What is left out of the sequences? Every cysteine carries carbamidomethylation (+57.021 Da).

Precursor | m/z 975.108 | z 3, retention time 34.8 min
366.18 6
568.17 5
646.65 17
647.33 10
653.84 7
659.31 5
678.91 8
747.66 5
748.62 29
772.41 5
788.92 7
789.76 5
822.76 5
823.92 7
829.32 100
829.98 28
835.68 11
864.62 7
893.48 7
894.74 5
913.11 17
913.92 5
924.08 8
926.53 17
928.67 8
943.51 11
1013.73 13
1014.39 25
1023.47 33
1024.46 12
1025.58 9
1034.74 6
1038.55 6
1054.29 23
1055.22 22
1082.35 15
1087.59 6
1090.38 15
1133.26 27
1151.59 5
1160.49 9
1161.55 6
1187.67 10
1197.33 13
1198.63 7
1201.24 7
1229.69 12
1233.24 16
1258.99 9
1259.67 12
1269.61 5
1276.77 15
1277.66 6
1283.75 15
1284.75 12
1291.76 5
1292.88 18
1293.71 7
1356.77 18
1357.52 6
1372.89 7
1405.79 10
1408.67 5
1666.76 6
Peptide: TSALSAKSCESNSPFPVHPGTAECCTK
Estimated confidence: strong
Modified residues: only the fixed ones
Theoretical neutral mass: 2922.2946 Da
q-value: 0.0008
Protein match: Vitamin D-binding protein (GC, P02774)
Protein positions: 88-114
Taxon: Homo sapiens
Neutral mass: 2922.302 Da
Peak labels:
mz,ion
1023.47,y9
1133.26,y20++
1356.77,y12
926.53,y8
1197.33,y21++
1024.46,y9 iso1
1259.67,y11
835.68,y15-H2O++
1160.49,y10
1258.99,b24++
678.91,y12++
1161.55,y10 iso1
568.17,y4
659.31,b7

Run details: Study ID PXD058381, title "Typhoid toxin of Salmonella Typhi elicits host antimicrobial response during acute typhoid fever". Taxon: Homo sapiens. Sample conditions: material: blood plasma, immunodepleted of 14 abundant proteins. Cleavage enzyme: trypsin. Instrument and fragmentation method: LTQ Orbitrap Elite, CID. Expect fragment mass errors of up to 0.5 m/z.